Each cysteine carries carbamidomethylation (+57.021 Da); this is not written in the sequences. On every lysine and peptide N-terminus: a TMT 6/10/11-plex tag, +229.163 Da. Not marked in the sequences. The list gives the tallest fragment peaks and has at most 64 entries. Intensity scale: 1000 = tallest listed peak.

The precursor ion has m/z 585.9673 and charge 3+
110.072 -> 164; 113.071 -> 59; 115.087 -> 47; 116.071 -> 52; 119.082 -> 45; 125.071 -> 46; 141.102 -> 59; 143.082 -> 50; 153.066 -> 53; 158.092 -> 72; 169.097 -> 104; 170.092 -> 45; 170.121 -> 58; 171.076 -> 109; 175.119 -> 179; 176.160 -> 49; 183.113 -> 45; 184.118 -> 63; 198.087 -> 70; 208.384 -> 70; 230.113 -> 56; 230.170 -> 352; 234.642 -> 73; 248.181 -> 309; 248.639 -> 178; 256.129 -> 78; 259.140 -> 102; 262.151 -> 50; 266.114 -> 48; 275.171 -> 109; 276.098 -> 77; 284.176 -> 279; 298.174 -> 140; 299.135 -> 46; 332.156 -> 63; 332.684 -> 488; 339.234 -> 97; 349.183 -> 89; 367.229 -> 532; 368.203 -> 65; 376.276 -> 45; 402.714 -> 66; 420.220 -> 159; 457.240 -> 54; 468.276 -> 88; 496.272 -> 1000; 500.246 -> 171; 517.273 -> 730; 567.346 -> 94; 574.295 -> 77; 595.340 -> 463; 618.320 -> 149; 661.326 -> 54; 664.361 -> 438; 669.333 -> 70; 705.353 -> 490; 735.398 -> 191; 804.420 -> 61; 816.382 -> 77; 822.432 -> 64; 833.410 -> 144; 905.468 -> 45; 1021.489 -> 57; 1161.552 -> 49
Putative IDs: {"HEVS[Dehydrated]ASTQSTPASSR": "90%"}
Modifications: dehydration on S4; Monoisotopic mass: 1754.8750 Da; Mass error: +2.9 ppm; Explained intensity: 79%; Cleavages seen: 14 of 14; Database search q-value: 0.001; Organism: Homo sapiens
Peak assignments:
* 175.12 = y1 +R
* 262.15 = y2 +S
* 349.18 = y3 +S
* 420.22 = y4 +A
* 517.27 = y5 +P
* 259.14 = y5^2
* 618.32 = y6 +T
* 705.35 = y7 +S
* 833.41 = y8 +Q
* 1021.49 = y10 +ST
* 1161.55 = y12 +S[Dehydrated]A
* 367.23 = b1 +H
* 184.12 = b1^2
* 496.27 = b2 +E
* 248.64 = b2^2
* 595.34 = b3 +V
* 298.17 = b3^2
* 664.36 = b4 +S[Dehydrated]
* 332.68 = b4^2
* 735.40 = b5 +A
* 368.20 = b5^2
* 822.43 = b6 +S
* 158.09 = y1-NH3
* 332.16 = y3-NH3
* 500.25 = y5-NH3
* 816.38 = y8-NH3
* 804.42 = b6-H2O
* 402.71 = b6-H2O^2
* 905.47 = b7-H2O
* 339.23 = a1
* 468.28 = a2
* 567.35 = a3
* 141.10 = internal VS[Dehydrated]-CO
* 169.10 = internal VS[Dehydrated]
* 230.11 = internal TQ
* 256.13 = internal PAS
* 110.07 = Imm-H
* 230.17 = whole tag

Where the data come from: In terms of species, the sample is from Homo sapiens. Experimental condition: run type: fraction series; material: cells; fraction: 8. The digestion used trypsin. Fragmentation: HCD; instrument: Q Exactive HF.